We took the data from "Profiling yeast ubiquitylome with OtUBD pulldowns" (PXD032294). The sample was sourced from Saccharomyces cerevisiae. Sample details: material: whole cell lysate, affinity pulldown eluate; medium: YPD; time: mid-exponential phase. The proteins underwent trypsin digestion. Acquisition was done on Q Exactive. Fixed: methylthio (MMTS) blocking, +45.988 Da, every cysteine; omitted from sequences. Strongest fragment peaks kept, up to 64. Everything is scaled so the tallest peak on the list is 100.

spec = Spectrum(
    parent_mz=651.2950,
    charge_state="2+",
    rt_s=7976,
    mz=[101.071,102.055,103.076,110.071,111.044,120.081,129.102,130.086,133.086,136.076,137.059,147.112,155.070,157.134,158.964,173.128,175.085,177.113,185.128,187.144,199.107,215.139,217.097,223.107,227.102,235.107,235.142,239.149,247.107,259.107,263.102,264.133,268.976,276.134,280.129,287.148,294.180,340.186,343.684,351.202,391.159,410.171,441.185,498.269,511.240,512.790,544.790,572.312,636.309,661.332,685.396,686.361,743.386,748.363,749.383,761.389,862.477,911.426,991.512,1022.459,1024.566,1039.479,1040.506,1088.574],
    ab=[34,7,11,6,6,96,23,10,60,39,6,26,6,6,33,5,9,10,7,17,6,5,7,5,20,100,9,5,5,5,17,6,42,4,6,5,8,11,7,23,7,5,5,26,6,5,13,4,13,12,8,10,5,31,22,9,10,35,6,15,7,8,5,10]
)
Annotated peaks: 147.112 [y1]; 294.180 [y2]; 351.202 [y3]; 498.269 [y4]; 661.332 [y5]; 748.363 [y6]; 911.426 [y7]; 1039.479 [y8]; 263.102 [b2]; 391.159 [b3]; 129.102 [y1-H2O]; 130.086 [y1-NH3]; 1022.459 [y8-NH3]; 511.240 [y8-H2O^2+]; 235.107 [a2]; 276.134 [int(FQ)]; 101.071 [imm Q]; 120.081 [imm F]; 136.076 [imm Y]
Likeliest peptide: DFQYSYFGFK
Probability correct: 99%
Could also be: -
PTMs: none; Monoisotopic mass: 1300.5764 Da; Precursor mass error: -0.8 ppm; Matched intensity: 53%; Bonds covered: 8 of 9; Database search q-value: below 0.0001; Source protein: Ribonucleoside-diphosphate reductase large chain 1 (RNR1, P21524); Residues: 140-149; Protein's organism: Saccharomyces cerevisiae; Precursor neutral mass: 1300.575 Da; Order not fixed by the main ion series: D1-F2